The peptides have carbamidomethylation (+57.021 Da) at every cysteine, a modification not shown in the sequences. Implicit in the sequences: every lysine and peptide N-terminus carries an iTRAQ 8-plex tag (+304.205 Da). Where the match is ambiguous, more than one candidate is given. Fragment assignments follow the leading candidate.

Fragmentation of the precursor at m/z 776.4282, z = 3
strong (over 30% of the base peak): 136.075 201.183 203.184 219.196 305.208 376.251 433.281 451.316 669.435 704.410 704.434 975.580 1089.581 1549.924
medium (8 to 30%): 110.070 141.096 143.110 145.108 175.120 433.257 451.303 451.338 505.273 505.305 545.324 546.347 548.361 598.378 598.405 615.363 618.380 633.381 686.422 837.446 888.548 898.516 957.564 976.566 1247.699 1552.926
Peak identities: 451.32 is y1 +K, 598.38 is y2 +F, 669.44 is y3 +A, 898.52 is y5 +TQ, 546.35 is b2 +QI, 633.38 is b3 +S, 704.43 is b4 +A, 888.55 is b6 +AI, 975.58 is b7 +S, 686.42 is b4-H2O, 957.56 is b7-H2O
Rank 1: QISAAISPDQNTQAFK
Confidence in the match: 0.99
PTMs: only the fixed ones | Explained intensity: 27% | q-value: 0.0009 | Neutral mass: 2326.263 Da | Stretches of unproven order: Q1-I2, A5-I6, P8-N11, T12-Q13

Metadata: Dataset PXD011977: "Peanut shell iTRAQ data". Sample species: Arachis hypogaea. Conditions of this sample: run type: fraction series; material: shell; extract: high-pH reversed-phase peptide fraction; itraq channels: mixed treatment conditions. The digest was prepared with trypsin. Instrument for these spectra: TripleTOF 5600.